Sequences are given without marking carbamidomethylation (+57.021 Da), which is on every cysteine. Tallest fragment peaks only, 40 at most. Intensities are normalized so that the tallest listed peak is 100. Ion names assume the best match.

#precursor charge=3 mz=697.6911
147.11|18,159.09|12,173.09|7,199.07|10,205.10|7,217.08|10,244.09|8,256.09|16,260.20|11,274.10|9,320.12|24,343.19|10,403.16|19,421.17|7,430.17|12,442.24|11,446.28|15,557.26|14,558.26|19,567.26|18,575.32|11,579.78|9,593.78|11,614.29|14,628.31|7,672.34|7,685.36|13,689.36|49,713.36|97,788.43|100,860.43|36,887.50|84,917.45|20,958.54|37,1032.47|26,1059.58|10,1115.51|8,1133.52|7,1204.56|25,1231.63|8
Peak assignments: y1 147.11 | imm(W) 159.09 | internal TA 173.09 | internal DT-H2O 199.07 | internal FG 205.10 | internal DT 217.08 | internal NE 244.09 | internal GDT-H2O 256.09 | y2 260.20 | internal GDT 274.10 | internal FGD 320.12 | internal FGDT 421.17 | internal NEW 430.17 | y3 446.28 | b11-H2O++ 558.26 | b11++ 567.26 | y4 575.32 | b12-H2O++ 593.78 | b6 614.29 | y5-NH3 672.34 | a7 685.36 | y5 689.36 | b7 713.36 | y6 788.43 | b8 860.43 | y7 887.50 | b9 917.45 | y8 958.54 | b10 1032.47 | y9 1059.58 | b11-H2O 1115.51 | b11 1133.52 | b12 1204.56 | y11 1231.63
Shortlist:
#1 N(deam)GRIDGVFGDTAVVNEWLK, probability 0.95
Theoretical neutral mass: 2090.0433 Da
Mass error: +3.9 ppm
Intensity explained: 92%
Order not fixed by the main ion series: N1-G6

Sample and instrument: Species: Escherichia coli. The sample: strain: K-12; material: cell pellet; medium: M9 minimal medium with glucose. Protease used: trypsin. Instrument: Q Exactive Plus (fragmentation by HCD).